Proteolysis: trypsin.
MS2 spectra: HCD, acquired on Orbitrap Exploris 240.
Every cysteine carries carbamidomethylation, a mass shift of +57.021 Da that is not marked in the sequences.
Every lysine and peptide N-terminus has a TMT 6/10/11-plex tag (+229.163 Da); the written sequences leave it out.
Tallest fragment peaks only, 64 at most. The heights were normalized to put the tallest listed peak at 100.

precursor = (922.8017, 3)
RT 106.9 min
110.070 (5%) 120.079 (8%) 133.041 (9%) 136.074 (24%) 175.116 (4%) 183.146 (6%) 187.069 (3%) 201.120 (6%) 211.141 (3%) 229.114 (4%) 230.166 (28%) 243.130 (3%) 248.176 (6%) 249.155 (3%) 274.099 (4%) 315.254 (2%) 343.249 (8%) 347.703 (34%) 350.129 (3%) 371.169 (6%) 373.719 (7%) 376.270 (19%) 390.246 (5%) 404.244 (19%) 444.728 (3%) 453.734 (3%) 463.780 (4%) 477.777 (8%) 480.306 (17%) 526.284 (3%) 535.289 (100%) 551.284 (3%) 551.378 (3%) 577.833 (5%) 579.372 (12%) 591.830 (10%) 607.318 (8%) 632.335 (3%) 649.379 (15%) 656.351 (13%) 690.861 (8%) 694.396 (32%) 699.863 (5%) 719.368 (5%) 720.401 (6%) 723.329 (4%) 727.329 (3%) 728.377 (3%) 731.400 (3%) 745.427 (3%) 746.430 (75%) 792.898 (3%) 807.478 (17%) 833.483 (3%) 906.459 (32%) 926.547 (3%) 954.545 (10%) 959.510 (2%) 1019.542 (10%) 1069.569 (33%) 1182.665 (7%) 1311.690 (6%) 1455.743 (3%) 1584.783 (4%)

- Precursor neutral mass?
  Mass (neutral) 2765.383 Da, computed as (m/z − 1.00728) × 3.

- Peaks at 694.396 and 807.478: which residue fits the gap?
  The step is 113.082; leucine or isoleucine (L/I) has residue mass 113.084 and matches it.

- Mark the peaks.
  * 376.270 = y1+ +K
* 649.379 = y3+ +LC
* 746.430 = y4+ +P
* 373.719 = y4++
* 906.459 = y5+ +C
* 453.734 = y5++
* 1019.542 = y6+ +L
* 343.249 = b1+ +I
* 480.306 = b2+ +H
* 579.372 = b3+ +V
* 694.396 = b4+ +D
* 347.703 = b4++
* 807.478 = b5+ +L
* 404.244 = b5++
* 954.545 = b6+ +F
* 477.777 = b6++
* 1069.569 = b7+ +D
* 535.289 = b7++
* 591.830 = b8++ +L
* 1311.690 = b9+ +E
* 656.351 = b9++
* 699.863 = b10++ +S
* 1455.743 = b11+ +G
* 728.377 = b11++
* 1584.783 = b12+ +E
* 792.898 = b12++
* 526.284 = b7-H2O++
* 690.861 = b10-H2O++
* 719.368 = b11-H2O++
* 315.254 = a1+
* 551.378 = a3+
* 926.547 = a6+
* 183.146 = int PL-CO
* 187.069 = int GE
* 201.120 = int DL-CO
* 211.141 = int PL
* 229.114 = int DL
* 243.130 = int LE
* 274.099 = int ESG
* 350.129 = int GEY
* 371.169 = int LCP
* 110.070 = immonium H
* 120.079 = immonium F
* 133.041 = immonium C(cam)
* 136.074 = immonium Y
* 230.166 = intact tag

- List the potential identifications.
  {"IHVDLFDLESGEYLCPLCK": "high"}

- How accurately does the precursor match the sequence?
  The expected m/z is 922.8131, making the error -12.3 ppm.

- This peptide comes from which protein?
  E3 ubiquitin-protein ligase UBR1 (Ubr1, O70481), residues 1186 to 1204.

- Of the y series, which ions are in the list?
  y1, y3, y4, y5 and y6.

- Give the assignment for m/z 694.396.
  What appears at m/z 694.396 is b4+, namely the first 4 residues (IHVD), charge 1+.